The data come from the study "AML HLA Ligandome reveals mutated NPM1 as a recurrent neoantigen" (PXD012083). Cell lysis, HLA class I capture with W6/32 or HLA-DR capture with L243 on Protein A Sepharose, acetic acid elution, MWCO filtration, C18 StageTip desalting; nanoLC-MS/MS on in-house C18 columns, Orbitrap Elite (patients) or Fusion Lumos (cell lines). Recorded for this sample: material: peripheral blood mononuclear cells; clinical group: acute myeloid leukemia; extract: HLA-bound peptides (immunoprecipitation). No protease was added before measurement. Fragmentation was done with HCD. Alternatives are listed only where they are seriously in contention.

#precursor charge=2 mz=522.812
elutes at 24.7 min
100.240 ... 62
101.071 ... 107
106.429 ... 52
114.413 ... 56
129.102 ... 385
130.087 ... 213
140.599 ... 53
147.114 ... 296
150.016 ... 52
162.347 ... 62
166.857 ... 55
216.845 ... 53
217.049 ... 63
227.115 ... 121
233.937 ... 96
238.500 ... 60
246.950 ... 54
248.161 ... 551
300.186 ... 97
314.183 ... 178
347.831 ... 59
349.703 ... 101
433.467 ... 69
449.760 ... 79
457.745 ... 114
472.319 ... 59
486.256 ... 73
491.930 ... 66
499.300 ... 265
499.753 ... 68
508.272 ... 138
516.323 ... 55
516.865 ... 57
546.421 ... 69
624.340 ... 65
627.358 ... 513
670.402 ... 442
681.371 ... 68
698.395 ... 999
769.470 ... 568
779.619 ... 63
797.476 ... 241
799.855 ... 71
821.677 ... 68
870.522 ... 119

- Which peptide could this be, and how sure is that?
  SRIAAQAVTK
Probability correct: 0.99

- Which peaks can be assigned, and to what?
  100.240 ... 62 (n/a)
101.071 ... 107 (immonium Q)
106.429 ... 52 (n/a)
114.413 ... 56 (n/a)
129.102 ... 385 (y1-18)
130.087 ... 213 (y1-17)
140.599 ... 53 (n/a)
147.114 ... 296 (y1)
150.016 ... 52 (n/a)
162.347 ... 62 (n/a)
166.857 ... 55 (n/a)
216.845 ... 53 (n/a)
217.049 ... 63 (n/a)
227.115 ... 121 (b2-17)
233.937 ... 96 (n/a)
238.500 ... 60 (n/a)
246.950 ... 54 (n/a)
248.161 ... 551 (y2)
300.186 ... 97 (n/a)
314.183 ... 178 (b6^2+)
347.831 ... 59 (n/a)
349.703 ... 101 (b7^2+)
433.467 ... 69 (n/a)
449.760 ... 79 (b9^2+)
457.745 ... 114 (n/a)
472.319 ... 59 (n/a)
486.256 ... 73 (n/a)
491.930 ... 66 (n/a)
499.300 ... 265 (b5)
499.753 ... 68 (n/a)
508.272 ... 138 (n/a)
516.323 ... 55 (n/a)
516.865 ... 57 (n/a)
546.421 ... 69 (n/a)
624.340 ... 65 (n/a)
627.358 ... 513 (b6)
670.402 ... 442 (a7)
681.371 ... 68 (b7-17)
698.395 ... 999 (b7)
769.470 ... 568 (a8)
779.619 ... 63 (n/a)
797.476 ... 241 (b8)
799.855 ... 71 (n/a)
821.677 ... 68 (n/a)
870.522 ... 119 (n/a)

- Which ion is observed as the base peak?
  The ion b7 gives the peak at m/z 698.395; it corresponds to the first 7 residues (SRIAAQA), charge 1+.